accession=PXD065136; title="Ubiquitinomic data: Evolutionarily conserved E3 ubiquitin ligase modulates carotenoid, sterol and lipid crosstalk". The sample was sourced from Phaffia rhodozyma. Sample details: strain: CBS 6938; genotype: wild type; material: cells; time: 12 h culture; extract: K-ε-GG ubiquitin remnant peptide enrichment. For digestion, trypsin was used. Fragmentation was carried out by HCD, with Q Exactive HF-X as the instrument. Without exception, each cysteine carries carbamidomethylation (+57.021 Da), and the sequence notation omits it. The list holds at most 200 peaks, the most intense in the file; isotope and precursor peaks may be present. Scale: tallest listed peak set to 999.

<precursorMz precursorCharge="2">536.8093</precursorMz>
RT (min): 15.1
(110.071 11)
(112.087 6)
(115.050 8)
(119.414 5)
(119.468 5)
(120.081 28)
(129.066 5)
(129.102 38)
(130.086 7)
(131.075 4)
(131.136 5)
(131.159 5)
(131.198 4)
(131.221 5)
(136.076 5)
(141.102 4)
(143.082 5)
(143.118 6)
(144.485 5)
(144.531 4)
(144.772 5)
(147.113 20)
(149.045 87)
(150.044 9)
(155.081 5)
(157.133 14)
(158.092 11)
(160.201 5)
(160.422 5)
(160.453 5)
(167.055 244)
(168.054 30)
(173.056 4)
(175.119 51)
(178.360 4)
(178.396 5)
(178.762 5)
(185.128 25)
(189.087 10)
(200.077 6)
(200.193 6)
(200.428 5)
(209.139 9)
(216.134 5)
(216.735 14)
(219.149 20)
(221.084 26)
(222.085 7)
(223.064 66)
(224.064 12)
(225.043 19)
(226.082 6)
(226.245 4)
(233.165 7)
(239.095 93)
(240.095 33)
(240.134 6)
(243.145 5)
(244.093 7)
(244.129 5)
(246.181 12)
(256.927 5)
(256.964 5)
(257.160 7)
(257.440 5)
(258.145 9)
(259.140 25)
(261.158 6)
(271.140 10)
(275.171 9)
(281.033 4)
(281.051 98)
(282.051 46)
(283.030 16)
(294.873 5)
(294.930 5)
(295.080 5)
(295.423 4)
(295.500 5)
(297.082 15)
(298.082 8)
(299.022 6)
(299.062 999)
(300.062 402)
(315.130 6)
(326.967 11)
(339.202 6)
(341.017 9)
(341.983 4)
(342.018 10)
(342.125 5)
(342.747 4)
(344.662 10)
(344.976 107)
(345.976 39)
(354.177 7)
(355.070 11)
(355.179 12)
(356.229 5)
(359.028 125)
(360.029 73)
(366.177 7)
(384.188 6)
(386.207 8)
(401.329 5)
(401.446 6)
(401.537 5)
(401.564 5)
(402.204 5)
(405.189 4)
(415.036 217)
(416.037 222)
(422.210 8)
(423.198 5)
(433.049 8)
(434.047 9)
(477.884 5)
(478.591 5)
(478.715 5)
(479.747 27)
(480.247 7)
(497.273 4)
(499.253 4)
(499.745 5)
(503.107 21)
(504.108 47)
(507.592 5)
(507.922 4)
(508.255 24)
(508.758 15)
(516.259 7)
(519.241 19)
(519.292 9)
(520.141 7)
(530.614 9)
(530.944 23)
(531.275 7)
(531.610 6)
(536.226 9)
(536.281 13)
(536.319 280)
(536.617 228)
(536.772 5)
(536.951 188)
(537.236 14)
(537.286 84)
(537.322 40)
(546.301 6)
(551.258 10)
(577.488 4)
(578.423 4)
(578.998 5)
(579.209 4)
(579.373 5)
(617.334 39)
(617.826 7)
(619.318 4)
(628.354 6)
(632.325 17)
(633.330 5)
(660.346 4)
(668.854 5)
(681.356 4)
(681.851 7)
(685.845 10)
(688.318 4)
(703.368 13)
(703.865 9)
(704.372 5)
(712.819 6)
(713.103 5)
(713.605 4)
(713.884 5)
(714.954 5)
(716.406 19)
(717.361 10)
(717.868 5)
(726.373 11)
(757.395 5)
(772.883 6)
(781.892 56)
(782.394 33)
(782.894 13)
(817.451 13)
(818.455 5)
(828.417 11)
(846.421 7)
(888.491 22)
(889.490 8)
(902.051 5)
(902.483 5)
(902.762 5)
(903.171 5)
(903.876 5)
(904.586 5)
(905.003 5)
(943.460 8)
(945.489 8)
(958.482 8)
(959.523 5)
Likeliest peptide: LAATVAK(+114.04)ER
Probability: 0.90
Other candidates: none
PTMs: a diglycine remnant of ubiquitin on K7
Calculated monoisotopic mass: 1071.6037 Da
Mass error: +0.4 ppm
Intensity explained: 4%
Bonds covered: 7 of 8
Protein match: Cytoplasm protein (A0A0F7SJK3)
Order not shown by the fragments: K7-E8
Fragment assignments:
175.119: y1+
617.334: y4+
185.128: b2+
888.491: y7+
716.406: y5+
157.133: a2+
817.451: y6+
158.092: y1-NH3+
889.490: y7+ isotope
339.202: b4-H2O+
546.301: y3+
112.087: Imm-R-NH3
818.455: y6+ isotope
959.523: y8+